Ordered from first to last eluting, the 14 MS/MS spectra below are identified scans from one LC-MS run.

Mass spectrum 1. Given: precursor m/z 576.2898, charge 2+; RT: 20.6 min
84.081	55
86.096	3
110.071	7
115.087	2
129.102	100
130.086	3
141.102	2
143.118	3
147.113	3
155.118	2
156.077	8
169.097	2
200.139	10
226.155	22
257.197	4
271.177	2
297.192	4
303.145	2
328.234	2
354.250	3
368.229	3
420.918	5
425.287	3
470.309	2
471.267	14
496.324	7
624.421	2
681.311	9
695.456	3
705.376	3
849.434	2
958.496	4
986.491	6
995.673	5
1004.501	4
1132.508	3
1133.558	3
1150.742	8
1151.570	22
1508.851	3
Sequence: KARDPHSGHF
ID confidence: 0.99
Molecular formula: C50H74N18O14 | Monoisotopic mass: 1150.5632 Da | Mass error: +1.6 ppm | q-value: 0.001
Fragment matches: 84.08 is imm K-NH3; 110.07 is imm H; 200.14 is b2; 303.15 is y2; 471.27 is b4; 681.31 is y6; 705.38 is b6; 849.43 is b8; 958.50 is a9; 986.49 is b9; 1151.57 is p

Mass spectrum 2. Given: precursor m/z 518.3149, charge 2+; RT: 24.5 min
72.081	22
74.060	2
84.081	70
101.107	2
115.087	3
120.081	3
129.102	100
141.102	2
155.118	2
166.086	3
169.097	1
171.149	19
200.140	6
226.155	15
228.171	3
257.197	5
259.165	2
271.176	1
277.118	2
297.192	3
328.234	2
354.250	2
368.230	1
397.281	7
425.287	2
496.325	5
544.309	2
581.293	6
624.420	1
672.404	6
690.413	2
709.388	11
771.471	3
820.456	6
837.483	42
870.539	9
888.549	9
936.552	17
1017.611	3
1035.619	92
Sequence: VVKKKTGEF
ID confidence: 0.99
Molecular formula: C48H82N12O13 | Monoisotopic mass: 1034.6124 Da | Mass error: +2.7 ppm | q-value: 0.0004
Fragment matches: 72.08 is imm V; 74.06 is imm T; 84.08 is imm K-NH3; 101.11 is imm K; 120.08 is imm F; 166.09 is y1; 171.15 is a2; 228.17 is b4^2+; 277.12 is y2-H2O; 581.29 is y5; 709.39 is y6; 820.46 is y7-NH3; 837.48 is y7; 870.54 is b8; 936.55 is y8; 1035.62 is p

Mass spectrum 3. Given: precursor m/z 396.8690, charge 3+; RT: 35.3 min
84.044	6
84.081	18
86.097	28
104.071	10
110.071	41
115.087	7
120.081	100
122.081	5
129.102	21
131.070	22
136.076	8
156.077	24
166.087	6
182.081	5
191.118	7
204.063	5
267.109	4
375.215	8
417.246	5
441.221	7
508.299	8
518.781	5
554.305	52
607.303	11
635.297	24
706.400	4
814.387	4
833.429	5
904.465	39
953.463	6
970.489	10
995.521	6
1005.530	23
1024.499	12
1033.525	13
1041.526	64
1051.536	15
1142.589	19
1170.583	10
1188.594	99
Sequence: FARMELREH
ID confidence: 0.99
Molecular formula: C51H81N17O14S | Monoisotopic mass: 1187.5870 Da | Mass error: -1.5 ppm | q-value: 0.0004
Fragment matches: 84.04 is imm E-H2O; 86.10 is imm L/I; 110.07 is imm H; 120.08 is imm F; 156.08 is y1; 191.12 is a2; 267.11 is y2-H2O; 375.22 is b3; 441.22 is y3; 554.31 is y4; 607.30 is a5; 635.30 is b5; 814.39 is y6; 953.46 is y7-NH3; 970.49 is y7; 1005.53 is a8; 1024.50 is y8-NH3; 1033.53 is b8; 1041.53 is y8; 1188.59 is p

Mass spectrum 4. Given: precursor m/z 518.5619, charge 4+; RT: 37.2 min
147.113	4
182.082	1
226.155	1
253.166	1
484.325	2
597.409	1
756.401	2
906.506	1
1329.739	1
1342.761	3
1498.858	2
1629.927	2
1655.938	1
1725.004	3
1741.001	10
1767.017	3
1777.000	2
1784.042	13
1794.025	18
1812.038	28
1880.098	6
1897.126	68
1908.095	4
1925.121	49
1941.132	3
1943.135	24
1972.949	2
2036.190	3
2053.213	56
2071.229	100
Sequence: IRTLLQARNFERNKAIK
ID confidence: 0.90
Molecular formula: C91H159N31O24 | Monoisotopic mass: 2070.2174 Da | Mass error: +0.5 ppm | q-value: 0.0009
Fragment matches: 147.11 is y1; 253.17 is b2-NH3; 484.33 is b4; 597.41 is b5; 1329.74 is y11-NH3; 1342.76 is b11; 1498.86 is b12; 1741.00 is b14; 1784.04 is y15-H2O; 1794.03 is b15-H2O; 1812.04 is b15; 1897.13 is a16; 1908.10 is b16-NH3; 1925.12 is b16; 1941.13 is y16-NH3; 2071.23 is p

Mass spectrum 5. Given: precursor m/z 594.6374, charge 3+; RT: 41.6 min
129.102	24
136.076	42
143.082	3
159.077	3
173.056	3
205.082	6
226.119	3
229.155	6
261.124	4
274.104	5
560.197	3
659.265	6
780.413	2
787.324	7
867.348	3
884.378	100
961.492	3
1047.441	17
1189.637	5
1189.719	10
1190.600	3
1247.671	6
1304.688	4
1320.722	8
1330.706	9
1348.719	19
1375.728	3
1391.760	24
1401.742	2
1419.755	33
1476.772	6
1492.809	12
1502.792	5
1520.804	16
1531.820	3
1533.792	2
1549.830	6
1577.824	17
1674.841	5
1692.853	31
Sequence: VIRNIRYMSGGTATGDA
ID confidence: 0.90
Molecular formula: C74H124N24O25S | Monoisotopic mass: 1780.8890 Da | Mass error: +0.8 ppm | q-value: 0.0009
Fragment matches: 136.08 is imm Y; 159.08 is internal GT; 173.06 is internal GD; 205.08 is y2; 274.10 is internal TGD; 780.41 is b15-H2O^2+; 867.35 is y10; 1247.67 is b11; 1320.72 is a12; 1330.71 is b12-H2O; 1348.72 is b12; 1391.76 is a13; 1401.74 is b13-H2O; 1419.76 is b13; 1492.81 is a14; 1502.79 is b14-H2O; 1520.80 is b14; 1549.83 is a15; 1577.82 is b15; 1674.84 is b16-H2O; 1692.85 is b16

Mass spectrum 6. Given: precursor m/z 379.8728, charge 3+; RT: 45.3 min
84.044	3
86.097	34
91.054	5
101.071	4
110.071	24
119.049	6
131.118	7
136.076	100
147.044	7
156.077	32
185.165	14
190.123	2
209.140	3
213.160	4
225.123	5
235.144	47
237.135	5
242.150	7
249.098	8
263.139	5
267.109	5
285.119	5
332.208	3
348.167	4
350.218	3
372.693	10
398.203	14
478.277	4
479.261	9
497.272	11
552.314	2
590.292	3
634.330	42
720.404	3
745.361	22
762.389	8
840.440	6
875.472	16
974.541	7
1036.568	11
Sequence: YVIQHVLEH
ID confidence: 0.99
Molecular formula: C53H80N14O14 | Monoisotopic mass: 1136.5978 Da | Mass error: -1.1 ppm | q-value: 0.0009
Fragment matches: 84.04 is imm E-H2O; 86.10 is imm L/I; 101.07 is imm Q; 110.07 is imm H; 136.08 is imm Y; 156.08 is y1; 185.17 is internal VI-CO; 209.14 is internal HV-CO; 213.16 is internal VI; 235.14 is a2; 237.14 is internal HV; 242.15 is internal IQ; 263.14 is b2; 267.11 is y2-H2O; 285.12 is y2; 350.22 is internal HVL; 372.69 is y6-H2O^2+; 398.20 is y3; 478.28 is internal VIQH; 479.26 is y4-H2O; 497.27 is y4; 634.33 is y5; 745.36 is y6-NH3; 762.39 is y6; 875.47 is y7; 974.54 is y8

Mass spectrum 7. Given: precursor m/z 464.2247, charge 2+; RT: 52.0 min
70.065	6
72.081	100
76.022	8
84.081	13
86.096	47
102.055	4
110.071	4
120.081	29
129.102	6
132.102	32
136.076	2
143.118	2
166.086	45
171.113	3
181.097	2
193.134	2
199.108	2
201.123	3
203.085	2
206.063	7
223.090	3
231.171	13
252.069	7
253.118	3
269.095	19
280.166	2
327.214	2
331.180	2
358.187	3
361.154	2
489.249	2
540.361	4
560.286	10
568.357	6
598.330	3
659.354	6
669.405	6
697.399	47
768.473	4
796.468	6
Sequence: KAMSAAVCF
ID confidence: 0.99
Molecular formula: C40H66N10O11S2 | Monoisotopic mass: 926.4354 Da | Mass error: -0.6 ppm | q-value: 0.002
Fragment matches: 72.08 is imm V; 84.08 is imm K-NH3; 120.08 is imm F; 143.12 is internal AV-CO; 166.09 is y1; 171.11 is internal AV; 203.09 is internal AM; 269.10 is y2; 331.18 is b3; 361.15 is internal AMSA; 489.25 is b5; 560.29 is b6; 659.35 is b7

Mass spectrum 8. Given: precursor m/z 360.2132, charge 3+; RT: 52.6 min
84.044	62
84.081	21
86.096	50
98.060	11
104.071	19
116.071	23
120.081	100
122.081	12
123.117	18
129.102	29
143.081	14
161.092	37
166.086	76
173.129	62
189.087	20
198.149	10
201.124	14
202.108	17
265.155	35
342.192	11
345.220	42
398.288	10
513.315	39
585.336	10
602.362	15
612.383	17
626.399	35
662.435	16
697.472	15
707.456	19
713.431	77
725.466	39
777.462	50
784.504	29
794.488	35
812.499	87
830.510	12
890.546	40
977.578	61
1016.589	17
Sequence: TSIDRLKVF
ID confidence: 0.99
Molecular formula: C49H83N13O14 | Monoisotopic mass: 1077.6182 Da | Mass error: -0.4 ppm | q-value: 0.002
Fragment matches: 84.08 is imm K-NH3; 86.10 is imm L/I; 120.08 is imm F; 161.09 is a2; 166.09 is y1; 189.09 is b2; 265.16 is y2; 398.29 is internal RLK; 513.32 is internal DRLK; 662.44 is y5; 777.46 is y6; 890.55 is y7; 977.58 is y8

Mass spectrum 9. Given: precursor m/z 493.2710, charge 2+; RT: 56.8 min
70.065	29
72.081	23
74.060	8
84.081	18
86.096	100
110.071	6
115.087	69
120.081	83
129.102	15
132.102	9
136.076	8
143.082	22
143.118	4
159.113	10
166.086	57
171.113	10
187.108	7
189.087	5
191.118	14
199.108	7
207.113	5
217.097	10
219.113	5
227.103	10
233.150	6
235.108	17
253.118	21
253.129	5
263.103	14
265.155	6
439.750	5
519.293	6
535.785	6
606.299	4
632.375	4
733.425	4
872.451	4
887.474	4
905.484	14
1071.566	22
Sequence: IGYKGITSF
ID confidence: 0.99
Molecular formula: C47H72N10O13 | Monoisotopic mass: 984.5280 Da | Mass error: -0.6 ppm | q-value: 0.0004
Fragment matches: 74.06 is imm T; 84.08 is imm K-NH3; 86.10 is imm L/I; 120.08 is imm F; 136.08 is imm Y; 143.12 is a2; 166.09 is y1; 171.11 is b2; 189.09 is internal TS; 235.11 is y2-H2O; 253.12 is y2; 519.29 is b5; 632.38 is b6; 733.43 is b7; 872.45 is y8

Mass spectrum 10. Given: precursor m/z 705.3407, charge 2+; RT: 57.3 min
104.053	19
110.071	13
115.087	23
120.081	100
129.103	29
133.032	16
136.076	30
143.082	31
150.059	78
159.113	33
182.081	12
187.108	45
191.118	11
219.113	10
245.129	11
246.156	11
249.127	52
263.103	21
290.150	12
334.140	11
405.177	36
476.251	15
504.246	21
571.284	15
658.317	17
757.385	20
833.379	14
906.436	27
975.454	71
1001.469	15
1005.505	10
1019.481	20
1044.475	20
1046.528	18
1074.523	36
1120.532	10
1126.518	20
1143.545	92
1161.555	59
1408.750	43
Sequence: AAFDVNNKDVSVM
ID confidence: 0.99
Molecular formula: C60H96N16O21S | Monoisotopic mass: 1408.6657 Da | Mass error: +0.8 ppm | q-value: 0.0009
Fragment matches: 104.05 is imm M; 115.09 is a2; 120.08 is imm F; 143.08 is b2; 150.06 is y1; 159.11 is internal VS-CO; 187.11 is internal VS; 191.12 is internal AF-CO; 219.11 is internal AF; 249.13 is y2; 263.10 is internal FD; 290.15 is b3; 334.14 is internal AFD; 405.18 is b4; 476.25 is a5; 504.25 is b5; 906.44 is y8; 975.45 is b9; 1005.51 is y9; 1046.53 is a10; 1074.52 is b10; 1120.53 is y10; 1143.55 is b11-H2O; 1161.56 is b11

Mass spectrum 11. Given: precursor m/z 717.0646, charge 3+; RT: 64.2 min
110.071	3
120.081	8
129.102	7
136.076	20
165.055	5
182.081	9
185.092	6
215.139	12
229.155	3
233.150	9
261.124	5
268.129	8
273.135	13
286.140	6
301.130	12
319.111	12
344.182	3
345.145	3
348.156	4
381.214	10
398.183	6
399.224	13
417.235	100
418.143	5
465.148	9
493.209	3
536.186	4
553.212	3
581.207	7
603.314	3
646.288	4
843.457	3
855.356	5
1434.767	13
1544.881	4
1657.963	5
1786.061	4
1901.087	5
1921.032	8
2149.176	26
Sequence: [Gln->pyro-Glu]-QHDKLVRLYAVVTREEPI
ID confidence: 0.90
Molecular formula: C97H157N27O28 | Monoisotopic mass: 2148.1691 Da | Mass error: +1.3 ppm | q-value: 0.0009
Fragment matches: 110.07 is imm H; 136.08 is imm Y; 229.16 is y2; 843.46 is y7; 1544.88 is y13; 1657.96 is y14; 1786.06 is y15; 1901.09 is y16; 1921.03 is b16; 2149.18 is p

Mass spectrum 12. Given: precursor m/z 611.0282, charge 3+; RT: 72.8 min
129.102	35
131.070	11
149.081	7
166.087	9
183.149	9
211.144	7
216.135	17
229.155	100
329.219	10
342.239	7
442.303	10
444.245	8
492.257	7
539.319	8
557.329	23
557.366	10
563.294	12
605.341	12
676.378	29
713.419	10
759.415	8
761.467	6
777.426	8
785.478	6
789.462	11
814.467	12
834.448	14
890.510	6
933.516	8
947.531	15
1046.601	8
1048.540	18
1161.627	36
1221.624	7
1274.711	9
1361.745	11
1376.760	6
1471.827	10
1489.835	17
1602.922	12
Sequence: LPASVHALTGVDLSKIPL
ID confidence: 0.99
Molecular formula: C84H143N21O24 | Monoisotopic mass: 1830.0615 Da | Mass error: +0.7 ppm | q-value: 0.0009
Fragment matches: 183.15 is a2; 211.14 is b2; 216.14 is internal SK; 229.16 is y2; 329.22 is internal LSK; 342.24 is y3; 442.30 is internal LSKI; 444.25 is internal DLSK; 492.26 is internal PASVH; 557.37 is y5; 563.29 is internal PASVHA; 605.34 is b6; 676.38 is b7; 761.47 is a8; 785.48 is y7; 789.46 is b8; 890.51 is b9; 947.53 is b10; 1046.60 is b11; 1161.63 is b12; 1274.71 is b13; 1361.75 is b14; 1471.83 is b15-H2O; 1489.84 is b15; 1602.92 is b16

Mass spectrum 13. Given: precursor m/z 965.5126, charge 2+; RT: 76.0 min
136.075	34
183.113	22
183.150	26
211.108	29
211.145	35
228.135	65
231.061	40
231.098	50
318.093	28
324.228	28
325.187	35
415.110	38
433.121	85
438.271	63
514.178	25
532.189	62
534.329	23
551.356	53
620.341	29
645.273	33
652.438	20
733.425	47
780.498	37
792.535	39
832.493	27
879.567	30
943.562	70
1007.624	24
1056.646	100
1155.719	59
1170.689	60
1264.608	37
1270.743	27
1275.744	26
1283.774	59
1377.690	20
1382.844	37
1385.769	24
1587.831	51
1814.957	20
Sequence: LNPLIKLSGAYLVDDSDP
ID confidence: 0.99
Molecular formula: C87H140N20O29 | Monoisotopic mass: 1929.0095 Da | Mass error: +0.6 ppm | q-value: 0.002
Fragment matches: 136.08 is imm Y; 183.15 is internal PL-CO; 211.11 is b2-NH3; 211.15 is internal PL; 228.14 is b2; 231.06 is internal DD; 231.10 is y2; 318.09 is internal DDS; 324.23 is internal PLI; 325.19 is b3; 433.12 is internal DDSD; 438.27 is b4; 534.33 is b5-NH3; 551.36 is b5; 652.44 is internal PLIKLS; 792.54 is b7; 879.57 is b8; 1007.62 is b10; 1170.69 is b11; 1283.77 is b12; 1382.84 is b13; 1587.83 is y15-H2O; 1814.96 is b17

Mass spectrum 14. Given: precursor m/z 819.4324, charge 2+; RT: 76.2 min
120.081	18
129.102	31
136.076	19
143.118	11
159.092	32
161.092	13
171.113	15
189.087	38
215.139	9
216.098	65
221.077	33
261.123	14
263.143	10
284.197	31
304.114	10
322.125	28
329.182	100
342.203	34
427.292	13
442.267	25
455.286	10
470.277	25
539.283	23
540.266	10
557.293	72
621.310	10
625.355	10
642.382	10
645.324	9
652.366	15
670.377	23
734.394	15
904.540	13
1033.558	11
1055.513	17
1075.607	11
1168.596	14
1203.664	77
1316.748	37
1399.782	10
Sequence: GLLWIALHGNQITSD
ID confidence: 0.99
Molecular formula: C74H116N20O22 | Monoisotopic mass: 1636.8573 Da | Mass error: -4.3 ppm | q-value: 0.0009
Fragment matches: 143.12 is a2; 159.09 is imm W; 171.11 is b2; 221.08 is y2; 284.20 is b3; 304.11 is y3-H2O; 322.13 is y3; 470.28 is b4; 904.54 is b8; 1055.51 is y10; 1075.61 is b10; 1168.60 is y11; 1203.66 is b11; 1316.75 is b12; 1399.78 is b13-H2O

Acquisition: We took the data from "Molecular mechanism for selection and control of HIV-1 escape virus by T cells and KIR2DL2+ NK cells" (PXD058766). Species listed for the study: Homo sapiens and Human immunodeficiency virus 1. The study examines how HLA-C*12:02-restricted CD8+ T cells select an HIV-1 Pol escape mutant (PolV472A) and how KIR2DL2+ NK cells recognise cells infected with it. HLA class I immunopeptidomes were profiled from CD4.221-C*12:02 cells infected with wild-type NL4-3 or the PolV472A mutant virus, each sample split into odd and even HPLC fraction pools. Take into account that no protease digestion was applied to these peptides. Spectrometer: Q Exactive HF.